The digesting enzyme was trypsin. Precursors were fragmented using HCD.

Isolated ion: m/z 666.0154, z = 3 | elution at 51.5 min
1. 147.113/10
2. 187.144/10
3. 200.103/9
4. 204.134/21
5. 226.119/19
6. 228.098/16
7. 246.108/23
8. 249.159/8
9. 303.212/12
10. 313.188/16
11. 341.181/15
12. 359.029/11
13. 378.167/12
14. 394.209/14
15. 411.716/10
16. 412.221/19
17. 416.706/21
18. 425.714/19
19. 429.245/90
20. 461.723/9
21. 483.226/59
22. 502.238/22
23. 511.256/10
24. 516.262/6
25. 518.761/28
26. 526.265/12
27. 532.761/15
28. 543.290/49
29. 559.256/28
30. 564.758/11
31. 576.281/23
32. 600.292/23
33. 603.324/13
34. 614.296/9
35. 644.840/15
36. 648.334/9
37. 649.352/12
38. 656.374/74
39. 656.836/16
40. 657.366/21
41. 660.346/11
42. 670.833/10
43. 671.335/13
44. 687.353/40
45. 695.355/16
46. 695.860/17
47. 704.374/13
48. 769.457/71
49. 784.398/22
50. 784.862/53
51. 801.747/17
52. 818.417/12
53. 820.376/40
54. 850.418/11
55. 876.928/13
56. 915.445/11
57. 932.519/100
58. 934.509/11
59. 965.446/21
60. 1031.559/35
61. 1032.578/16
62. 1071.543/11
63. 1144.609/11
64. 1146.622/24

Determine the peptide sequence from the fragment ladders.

The 3+ precursor at m/z 666.0154 corresponds to a neutral mass of 1995.024 Da.

y fragments, read from the C-terminus, starting with one water and one proton (19.018):
y1 147.113: +128.095 = K
y2 204.134: +57.021 = G
y4 429.245: +225.111 = a gap (could be P + Q, in either order)
y5 543.290: +114.045 = N
y6 656.374: +113.084 = L/I
y7 769.457: +113.083 = L/I
y8 932.519: +163.062 = Y
y10 1146.622: +214.103 = a gap (could be D + V, in either order)
From the end of the y ladder to the whole peptide (MH+): 849.41 = residues left unassigned

Starting from a proton (1.007), the b series reads from the N-terminus:
b ion 502.238: +501.231 = residues left unassigned
b ion 559.256: +57.018 = G
b ion 687.353: +128.097 = K
b ion 850.418: +163.065 = Y
b ion 965.446: +115.028 = D

b 965.446 plus y 932.519 differs from the neutral mass plus two protons by 99.07 = V

Together the steps give (501.231 Da)GKYDVYLLN(225.111 Da)GK, with each open stretch written as its mass. L stands for leucine or isoleucine, which have the same mass.

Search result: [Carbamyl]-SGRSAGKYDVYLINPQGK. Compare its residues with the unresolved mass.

501.231 = [Carbamyl]-SGRSA (calculated 501.230)
225.111 = PQ (calculated 225.111)
The peptide's calculated mass is 1995.017 Da.

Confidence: 0.99
Peak annotations:
| m/z | ion |
|---|---|
| 932.519 | y8 |
| 429.245 | y4 |
| 656.374 | y6 |
| 769.457 | y7 |
| 483.226 | b9(2+) |
| 543.290 | y5 |
| 687.353 | b7 |
| 559.256 | b6 |
| 1146.622 | y10 |
| 502.238 | b5 |
| 784.398 | b14(2+) |
| 204.134 | y2 |
| 416.706 | b8-H2O(2+) |
| 965.446 | b9 |
| 226.119 | int PQ |
| 412.221 | y4-NH3 |
| 425.714 | b8(2+) |
| 532.761 | b10(2+) |
| 671.335 | b12(2+)+i |
| 818.417 | y15-NH3(2+) |
| 378.167 | int YDV |
| 526.265 | y5-NH3 |
| 850.418 | b8 |
| 670.833 | b12(2+) |
| 147.113 | y1 |
| 614.296 | b11(2+) |